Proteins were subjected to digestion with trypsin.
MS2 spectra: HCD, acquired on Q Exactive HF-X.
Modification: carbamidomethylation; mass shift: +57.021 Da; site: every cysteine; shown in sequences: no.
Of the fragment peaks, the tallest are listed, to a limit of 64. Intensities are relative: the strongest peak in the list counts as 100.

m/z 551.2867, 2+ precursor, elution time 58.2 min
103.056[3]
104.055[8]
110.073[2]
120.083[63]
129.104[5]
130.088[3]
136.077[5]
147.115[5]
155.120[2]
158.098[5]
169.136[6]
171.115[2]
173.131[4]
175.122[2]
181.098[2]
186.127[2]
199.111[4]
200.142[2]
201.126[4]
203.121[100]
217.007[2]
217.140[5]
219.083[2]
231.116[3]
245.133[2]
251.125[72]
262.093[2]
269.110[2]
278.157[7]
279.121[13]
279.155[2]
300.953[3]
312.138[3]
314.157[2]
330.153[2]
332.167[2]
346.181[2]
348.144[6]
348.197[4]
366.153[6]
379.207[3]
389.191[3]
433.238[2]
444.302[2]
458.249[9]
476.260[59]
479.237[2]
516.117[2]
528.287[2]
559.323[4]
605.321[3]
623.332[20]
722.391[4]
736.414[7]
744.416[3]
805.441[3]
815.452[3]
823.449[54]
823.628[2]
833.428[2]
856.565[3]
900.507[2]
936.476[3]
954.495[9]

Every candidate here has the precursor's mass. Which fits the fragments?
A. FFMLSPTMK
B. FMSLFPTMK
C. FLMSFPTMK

B, FMSLFPTMK. A count of matched b and y ions gives 5 for A, 11 for B and 7 for C.

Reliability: 99%
Marked peaks: imm. M at 104.055, imm. F at 120.083, y1-18 at 129.104, y1-17 at 130.088, y1 at 147.115, internal PT-28 at 171.115, internal SL-28 at 173.131, internal PT-18 at 181.098, internal PT at 199.111, internal SL at 201.126, internal MS at 219.083, internal FP at 245.133, a2 at 251.125, y2 at 278.157, b2 at 279.121, internal MSL-18 at 314.157, internal PTM at 330.153, internal MSL at 332.167, internal FPT at 346.181, b3-18 at 348.144, internal SLF at 348.197, b3 at 366.153, y3 at 379.207, y4-18 at 458.249, y4 at 476.260, b4 at 479.237, y5-18 at 605.321, y5 at 623.332, y6 at 736.414, y7-18 at 805.441, y7 at 823.449, y8-18 at 936.476, y8 at 954.495